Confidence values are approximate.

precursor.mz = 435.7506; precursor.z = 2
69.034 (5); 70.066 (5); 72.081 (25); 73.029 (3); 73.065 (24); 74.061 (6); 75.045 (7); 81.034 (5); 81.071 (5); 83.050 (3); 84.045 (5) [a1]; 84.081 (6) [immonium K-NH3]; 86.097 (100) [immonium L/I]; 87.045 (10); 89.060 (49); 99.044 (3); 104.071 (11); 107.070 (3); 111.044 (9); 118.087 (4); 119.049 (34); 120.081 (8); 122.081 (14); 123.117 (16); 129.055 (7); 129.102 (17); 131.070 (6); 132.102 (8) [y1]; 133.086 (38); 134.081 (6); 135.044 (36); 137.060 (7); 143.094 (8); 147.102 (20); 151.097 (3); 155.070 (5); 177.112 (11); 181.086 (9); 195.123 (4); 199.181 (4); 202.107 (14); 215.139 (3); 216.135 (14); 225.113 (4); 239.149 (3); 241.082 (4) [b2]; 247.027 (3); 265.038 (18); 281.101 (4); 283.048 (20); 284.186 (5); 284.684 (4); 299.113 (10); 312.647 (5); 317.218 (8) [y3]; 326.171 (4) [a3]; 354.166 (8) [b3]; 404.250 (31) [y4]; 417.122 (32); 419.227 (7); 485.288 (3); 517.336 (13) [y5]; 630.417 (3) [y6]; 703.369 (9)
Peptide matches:
1. (-17.03)-QELLSKGL (prob. 90%)
2. (-17.03)-QEIISKGL (prob. 10%)
Chemical formula: C39H67N9O13; Monoisotopic mass: 869.4858 Da; Precursor mass error: +0.9 ppm; Backbone bonds with an ion: 5 of 7; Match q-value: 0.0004; Precursor neutral mass: 869.487 Da; Order taken from the database: Q1-E2, K6-G7

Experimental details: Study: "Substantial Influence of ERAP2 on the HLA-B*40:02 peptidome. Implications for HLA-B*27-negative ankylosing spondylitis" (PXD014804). The biological source of the sample is Homo sapiens. Sample conditions: strain: HMy2.C1R transfected with HLA-B*40:02; material: B lymphoblastoid cells; extract: HLA class I-bound peptides (W6/32 immunoaffinity, acid elution). Protease treatment was omitted before the peptides were measured. Measured on Q Exactive (HCD).